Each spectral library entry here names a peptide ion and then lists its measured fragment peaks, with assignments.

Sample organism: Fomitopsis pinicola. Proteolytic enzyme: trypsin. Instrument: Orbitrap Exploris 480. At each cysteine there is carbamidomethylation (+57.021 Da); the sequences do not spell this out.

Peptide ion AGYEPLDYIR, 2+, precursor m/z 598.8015
[120.081,50]|[129.102,7]|
[136.076,100] [immonium Y]|[175.119,14] [y1]|
[183.150,4]|[193.097,11] [internal GY-CO]|
[217.083,3]|[221.092,5] [internal GY]|
[226.550,18]|[233.165,37]|
[233.194,2]|[261.160,7]|
[265.118,5] [internal YE-CO]|[276.087,2]|
[286.140,4]|[288.201,2] [y2]|
[292.129,14] [b3]|[293.111,9] [internal YE]|
[326.171,3] [internal PLD]|[376.186,3]|
[388.719,11] [y6(2+)]|[391.193,5]|
[393.177,4]|[433.208,3]|
[451.267,14] [y3]|[489.236,2] [internal PLDY]|
[490.259,4]|[566.294,9] [y4]|
[653.325,26]|[679.380,8] [y5]|
[680.374,3]|[759.407,3] [y6-NH3]|
[766.408,4]|[776.430,90] [y6]|
[823.431,23]|[887.462,6] [y7-H2O]|
[905.473,13] [y7]|[938.458,56]|
[1051.545,9]|[1068.544,3] [y8]
ID confidence: 0.99